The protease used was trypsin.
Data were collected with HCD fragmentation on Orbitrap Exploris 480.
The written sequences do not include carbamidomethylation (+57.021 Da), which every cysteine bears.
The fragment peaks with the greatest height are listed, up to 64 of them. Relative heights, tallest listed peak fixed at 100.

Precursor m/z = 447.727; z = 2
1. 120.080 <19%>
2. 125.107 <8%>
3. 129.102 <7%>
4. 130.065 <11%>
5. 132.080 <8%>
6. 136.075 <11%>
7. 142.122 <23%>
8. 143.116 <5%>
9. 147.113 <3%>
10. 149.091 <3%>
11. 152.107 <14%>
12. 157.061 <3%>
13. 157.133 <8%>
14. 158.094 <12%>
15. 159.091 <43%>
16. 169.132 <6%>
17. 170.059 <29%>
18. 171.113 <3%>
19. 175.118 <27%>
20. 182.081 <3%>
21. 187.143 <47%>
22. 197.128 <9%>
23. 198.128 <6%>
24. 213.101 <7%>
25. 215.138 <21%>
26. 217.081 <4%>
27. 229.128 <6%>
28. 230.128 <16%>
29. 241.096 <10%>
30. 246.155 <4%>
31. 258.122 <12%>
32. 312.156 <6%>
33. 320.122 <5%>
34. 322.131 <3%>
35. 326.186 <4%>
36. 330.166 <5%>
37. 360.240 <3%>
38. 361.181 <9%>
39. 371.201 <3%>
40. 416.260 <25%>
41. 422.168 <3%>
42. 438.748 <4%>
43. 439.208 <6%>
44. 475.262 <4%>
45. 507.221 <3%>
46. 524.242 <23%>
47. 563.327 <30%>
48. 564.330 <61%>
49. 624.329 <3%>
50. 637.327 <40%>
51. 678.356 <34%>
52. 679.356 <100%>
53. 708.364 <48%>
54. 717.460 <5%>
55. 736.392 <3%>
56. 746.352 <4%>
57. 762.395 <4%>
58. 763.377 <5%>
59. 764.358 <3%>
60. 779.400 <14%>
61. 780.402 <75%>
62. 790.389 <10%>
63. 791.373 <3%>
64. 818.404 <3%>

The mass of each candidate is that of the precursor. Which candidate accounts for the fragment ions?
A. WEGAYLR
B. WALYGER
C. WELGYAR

B
Counting the matched b and y ions gives 2 for A, 6 for B and 3 for C.

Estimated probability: 99%
Annotation: 175.118: y1; 361.181: y3; 524.242: y4; 637.327: y5; 708.364: y6; 258.122: b2; 507.221: y4-NH3; 230.128: a2; 439.208: precursor-NH3(2+); 136.075: imm. Y; 159.091: imm. W